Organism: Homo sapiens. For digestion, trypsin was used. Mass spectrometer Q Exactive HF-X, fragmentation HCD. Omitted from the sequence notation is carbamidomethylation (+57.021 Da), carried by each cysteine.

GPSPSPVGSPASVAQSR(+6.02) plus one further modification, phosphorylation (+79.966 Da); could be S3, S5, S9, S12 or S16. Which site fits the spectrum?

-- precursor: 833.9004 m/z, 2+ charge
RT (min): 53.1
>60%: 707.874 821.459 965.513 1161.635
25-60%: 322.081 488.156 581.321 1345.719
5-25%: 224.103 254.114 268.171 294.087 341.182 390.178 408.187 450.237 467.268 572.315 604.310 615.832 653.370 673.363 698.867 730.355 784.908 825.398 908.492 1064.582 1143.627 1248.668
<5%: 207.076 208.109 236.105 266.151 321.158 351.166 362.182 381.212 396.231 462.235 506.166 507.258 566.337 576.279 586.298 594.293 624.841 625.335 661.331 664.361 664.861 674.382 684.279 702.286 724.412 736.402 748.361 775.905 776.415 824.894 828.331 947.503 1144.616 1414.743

Ion(s) b3 at 322.081, y14^2+ at 673.363 and y14 at 1345.719: match for S3, no match for S5. Evidence: y12^2+ at 581.321, y10 at 965.513 and y12 at 1161.635. Fits S3. Does not fit S9. S3, not S12, is consistent with y8 at 821.459, y10 at 965.513 and y12 at 1161.635. The modified site is S3, giving GPS(+79.97)PSPVGSPASVAQSR(+6.02).

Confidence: near certain, 99%
Assigned peaks: y2 at 268.171; y3 at 396.231; y4 at 467.268; y5 at 566.337; y6 at 653.370; y7 at 724.412; y8 at 821.459; y9 at 908.492; y10 at 965.513; y11 at 1064.582; y12 at 1161.635; y12^2+ at 581.321; y13 at 1248.668; y13^2+ at 624.841; y14 at 1345.719; y14^2+ at 673.363; b3 at 322.081; b5 at 506.166; b7 at 702.286; y4-NH3 at 450.237; y10-H2O at 947.503; y12-H2O at 1143.627; y12-NH3 at 1144.616; y12-H2O^2+ at 572.315; y13-H2O^2+ at 615.832; y14-H2O^2+ at 664.361; y15-H3PO4 at 1414.743; y15-H3PO4^2+ at 707.874; b3-H3PO4 at 224.103; b4-H3PO4 at 321.158; b5-H3PO4 at 408.187; b5-H2O at 488.156; b7-H3PO4 at 604.310; b7-H2O at 684.279; b8-H3PO4 at 661.331; b9-H3PO4 at 748.361; b9-H2O at 828.331; a3 at 294.087; precursor-H3PO4^2+ at 784.908; precursor-H2O^2+ at 824.894; int. SPVG at 341.182; int. PSPV at 381.212; y14-H2O^2+ isotope at 664.861; precursor-H2O^2+ isotope at 825.398